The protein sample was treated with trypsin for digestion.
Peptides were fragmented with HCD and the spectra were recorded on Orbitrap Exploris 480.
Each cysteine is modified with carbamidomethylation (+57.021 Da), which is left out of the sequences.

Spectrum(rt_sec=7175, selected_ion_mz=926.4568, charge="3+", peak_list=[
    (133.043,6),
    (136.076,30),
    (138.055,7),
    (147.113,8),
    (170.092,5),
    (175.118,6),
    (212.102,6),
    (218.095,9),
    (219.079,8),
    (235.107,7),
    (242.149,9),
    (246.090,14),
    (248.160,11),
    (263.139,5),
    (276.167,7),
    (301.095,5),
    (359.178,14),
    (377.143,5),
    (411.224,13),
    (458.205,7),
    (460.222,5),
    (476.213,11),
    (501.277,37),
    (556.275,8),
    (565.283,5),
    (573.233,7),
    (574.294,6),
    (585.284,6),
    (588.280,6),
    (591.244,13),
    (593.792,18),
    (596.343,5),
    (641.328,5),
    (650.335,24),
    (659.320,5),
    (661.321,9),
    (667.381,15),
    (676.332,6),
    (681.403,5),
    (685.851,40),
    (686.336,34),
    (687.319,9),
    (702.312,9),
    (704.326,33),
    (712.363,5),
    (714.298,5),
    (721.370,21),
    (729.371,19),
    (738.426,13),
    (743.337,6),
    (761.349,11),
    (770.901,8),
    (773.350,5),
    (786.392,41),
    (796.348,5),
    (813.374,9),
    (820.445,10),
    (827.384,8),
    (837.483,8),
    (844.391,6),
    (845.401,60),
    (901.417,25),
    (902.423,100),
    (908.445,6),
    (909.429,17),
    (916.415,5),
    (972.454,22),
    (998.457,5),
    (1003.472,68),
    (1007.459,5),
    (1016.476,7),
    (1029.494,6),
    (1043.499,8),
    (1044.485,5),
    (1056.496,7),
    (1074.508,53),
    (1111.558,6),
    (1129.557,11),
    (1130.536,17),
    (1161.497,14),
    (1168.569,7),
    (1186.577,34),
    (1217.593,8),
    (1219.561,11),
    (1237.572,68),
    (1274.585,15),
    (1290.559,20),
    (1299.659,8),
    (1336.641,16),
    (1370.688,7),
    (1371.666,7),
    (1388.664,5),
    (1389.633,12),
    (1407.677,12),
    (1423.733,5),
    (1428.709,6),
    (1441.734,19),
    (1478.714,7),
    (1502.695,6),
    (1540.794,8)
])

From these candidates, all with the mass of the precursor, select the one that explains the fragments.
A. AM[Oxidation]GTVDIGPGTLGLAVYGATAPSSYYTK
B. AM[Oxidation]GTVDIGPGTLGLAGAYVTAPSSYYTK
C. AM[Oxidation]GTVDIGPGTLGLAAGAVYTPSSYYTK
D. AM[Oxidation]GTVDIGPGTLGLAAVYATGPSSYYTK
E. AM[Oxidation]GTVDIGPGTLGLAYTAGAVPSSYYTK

It's D: AM[Oxidation]GTVDIGPGTLGLAAVYATGPSSYYTK. b and y ions that find a matching peak: 19 for A, 19 for B, 21 for C, 24 for D and 19 for E.

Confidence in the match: confident
Marked peaks: [(147.113, "y1"), (248.160, "y2"), (411.224, "y3"), (661.321, "y5"), (845.401, "y7"), (902.423, "y8"), (1003.472, "y9"), (1074.508, "y10"), (1237.572, "y11"), (1336.641, "y12"), (1407.677, "y13"), (1478.714, "y14"), (219.079, "b2"), (476.213, "b5"), (591.244, "b6"), (704.326, "b7"), (761.349, "b8"), (1016.476, "b11"), (1129.557, "b12"), (1186.577, "b13"), (1299.659, "b14"), (1370.688, "b15"), (1441.734, "b16"), (1540.794, "b17"), (556.275, "y4-H2O"), (1056.496, "y10-H2O"), (1219.561, "y11-H2O"), (212.102, "b3-CH4SO"), (458.205, "b5-H2O"), (573.233, "b6-H2O"), (743.337, "b8-H2O"), (998.457, "b11-H2O"), (1168.569, "b13-H2O"), (1423.733, "b16-H2O"), (676.332, "a7"), (235.107, "int YA"), (242.149, "int GLA"), (263.139, "int VY"), (136.076, "immonium Y")]
Further peaks fit a co-eluting peptide: NMITGAAQMDGAILVCSAADGPMPQTR, 3+, precursor 926.09. Ions: y1 175.118, b2 246.090, y2 276.167, b4 460.222, y4 501.277, b6 588.280, b7 659.320, y6 729.371, y7 786.392, y8 901.417, y9 972.454, y10 1043.499, b12 1161.497, b13 1274.585, y12 1290.559